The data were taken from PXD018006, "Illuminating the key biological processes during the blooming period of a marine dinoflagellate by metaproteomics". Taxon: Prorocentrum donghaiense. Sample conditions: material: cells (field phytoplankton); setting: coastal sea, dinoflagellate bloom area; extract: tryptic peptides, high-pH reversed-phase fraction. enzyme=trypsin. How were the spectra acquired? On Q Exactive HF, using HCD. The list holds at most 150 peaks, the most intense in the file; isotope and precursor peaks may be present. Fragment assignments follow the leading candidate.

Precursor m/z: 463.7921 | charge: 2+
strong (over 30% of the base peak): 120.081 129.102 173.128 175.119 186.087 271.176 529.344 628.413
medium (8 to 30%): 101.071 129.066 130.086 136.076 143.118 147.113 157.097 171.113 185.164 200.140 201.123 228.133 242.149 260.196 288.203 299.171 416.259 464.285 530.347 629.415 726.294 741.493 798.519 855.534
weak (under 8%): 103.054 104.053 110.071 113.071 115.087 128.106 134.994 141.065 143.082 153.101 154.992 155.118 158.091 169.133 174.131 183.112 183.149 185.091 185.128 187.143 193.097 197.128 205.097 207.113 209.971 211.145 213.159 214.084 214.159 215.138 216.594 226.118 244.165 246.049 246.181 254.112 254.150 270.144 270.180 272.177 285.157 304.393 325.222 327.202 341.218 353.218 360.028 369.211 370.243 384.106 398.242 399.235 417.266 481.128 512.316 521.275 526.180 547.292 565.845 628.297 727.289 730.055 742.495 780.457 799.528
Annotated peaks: 175.119: y1+ +R; 288.203: y2+ +I; 416.259: y3+ +Q; 529.344: y4+ +L; 628.413: y5+ +V; 741.493: y6+ +L; 798.519: y7+ +G; 855.534: y8+ +G; 129.066: b2+ +AG; 186.087: b3+ +G; 299.171: b4+ +L; 398.242: b5+ +V; 271.176: y2-NH3+; 399.235: y3-NH3+; 512.316: y4-NH3+; 101.071: a2+; 158.091: a3+; 370.243: a5+; 143.118: GL-CO internal; 171.113: GL internal; 185.164: LV-CO internal; 213.159: LV internal; 228.133: GGL internal; 242.149: LQ internal; 270.180: GLV internal; 327.202: GGLV internal; 341.218: VLQ internal; 272.177: y2-NH3+ iso1; 417.266: y3+ iso1; 530.347: y4+ iso1; 629.415: y5+ iso1; 742.495: y6+ iso1; 799.528: y7+ iso1
Best match: AGGLVLQIR
Probability correct: 0.99
Elemental formula: C41H75N13O11; Theoretical neutral mass: 925.5709 Da; Precursor mass error: -1.4 ppm; Bonds covered: 8 of 8; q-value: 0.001